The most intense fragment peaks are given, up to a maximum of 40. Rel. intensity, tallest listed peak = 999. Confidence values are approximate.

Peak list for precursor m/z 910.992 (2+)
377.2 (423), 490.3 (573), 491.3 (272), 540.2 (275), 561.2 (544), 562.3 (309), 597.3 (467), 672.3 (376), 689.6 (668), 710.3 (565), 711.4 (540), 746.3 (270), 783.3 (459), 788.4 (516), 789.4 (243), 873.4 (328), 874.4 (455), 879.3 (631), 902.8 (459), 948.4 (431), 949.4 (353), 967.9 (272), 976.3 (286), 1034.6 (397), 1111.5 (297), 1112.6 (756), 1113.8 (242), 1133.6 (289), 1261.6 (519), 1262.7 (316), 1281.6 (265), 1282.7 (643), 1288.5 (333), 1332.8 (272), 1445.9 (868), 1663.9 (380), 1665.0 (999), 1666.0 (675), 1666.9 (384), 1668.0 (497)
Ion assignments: 490.3 -> y3 +GGK(+229.16), 561.2 -> y4 +A, 689.6 -> y5 +Q, 788.4 -> y6 +V, 948.4 -> y7 +C(+57.02), 1111.5 -> y8 +Y, 1281.6 -> y10 +GL, 377.2 -> b1 +(+229.16)-F, 540.2 -> b2 +Y, 597.3 -> b3 +G, 710.3 -> b4 +L, 873.4 -> b5 +Y, 1445.9 -> b11, 902.8 -> precursor-NH3(2+), 789.4 -> y6+i
Peptide: (+229.16)-FYGLYC(+57.02)VQAGGK(+229.16)
Est. probability: 99%
Calculated monoisotopic mass: 1819.9697 Da | Share of listed intensity explained: 39% | Bonds covered: 10 of 11 | Taxon: Homo sapiens

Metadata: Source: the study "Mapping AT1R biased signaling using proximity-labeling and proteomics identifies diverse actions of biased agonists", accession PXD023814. The sample derives from Homo sapiens. Protease: trypsin. Precursors were fragmented using CID. Expect fragment mass errors of up to 0.5 m/z.